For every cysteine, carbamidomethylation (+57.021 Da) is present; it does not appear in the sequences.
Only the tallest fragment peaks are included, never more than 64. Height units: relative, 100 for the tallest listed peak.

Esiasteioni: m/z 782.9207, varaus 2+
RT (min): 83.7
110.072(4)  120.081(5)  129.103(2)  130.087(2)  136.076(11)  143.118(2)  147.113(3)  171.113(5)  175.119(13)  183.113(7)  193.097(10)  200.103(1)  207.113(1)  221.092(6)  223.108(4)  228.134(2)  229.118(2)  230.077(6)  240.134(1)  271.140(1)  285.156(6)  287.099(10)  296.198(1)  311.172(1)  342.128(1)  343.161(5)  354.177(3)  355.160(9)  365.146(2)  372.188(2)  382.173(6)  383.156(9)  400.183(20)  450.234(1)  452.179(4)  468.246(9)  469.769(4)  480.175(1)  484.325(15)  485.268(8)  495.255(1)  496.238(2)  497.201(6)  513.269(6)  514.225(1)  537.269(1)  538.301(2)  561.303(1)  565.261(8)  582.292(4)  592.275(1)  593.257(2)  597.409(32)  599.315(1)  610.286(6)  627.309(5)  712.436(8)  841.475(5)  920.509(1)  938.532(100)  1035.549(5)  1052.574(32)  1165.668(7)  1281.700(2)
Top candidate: LGNDLNPEDLPVIR (near certain, 99%)
Modified residues: none
Precursor error: +0.8 ppm
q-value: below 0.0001
Source protein: CDP-glycerol:poly(Glycerophosphate) glycerophosphotransferase (Pden_5027, A1BC43)
Protein positions: 520-533
Ions assigned: 938.532 y8+, 597.409 y5+, 1052.574 y9+, 400.183 b4+, 484.325 y4+, 175.119 y1+, 287.099 int(GND), 383.156 b4-NH3+, 712.436 y6+, 1165.668 y10+, 285.156 b3+, 382.173 b4-H2O+, 513.269 b5+, 230.077 int(ND), 610.286 b6-NH3+, 343.161 int(NDL), 627.309 b6+, 171.113 b2+, 1035.549 y9-NH3+, 841.475 y7+, 469.769 y8++, 372.188 a4+, 143.118 a2+, 496.238 b5-NH3+, 229.118 int(DL), 228.134 int(LN), 495.255 b5-H2O+, 599.315 a6+, 342.128 int(PED)

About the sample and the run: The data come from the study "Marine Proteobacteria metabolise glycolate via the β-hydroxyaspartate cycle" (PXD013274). Sample source (organism): Paracoccus denitrificans PD1222. The sample: strain: PD1222; material: cells; time: mid-exponential phase; extract: SDS lysate, tryptic peptides (SP3). Peptides were generated by digestion with trypsin. For these measurements the instrument was Q Exactive.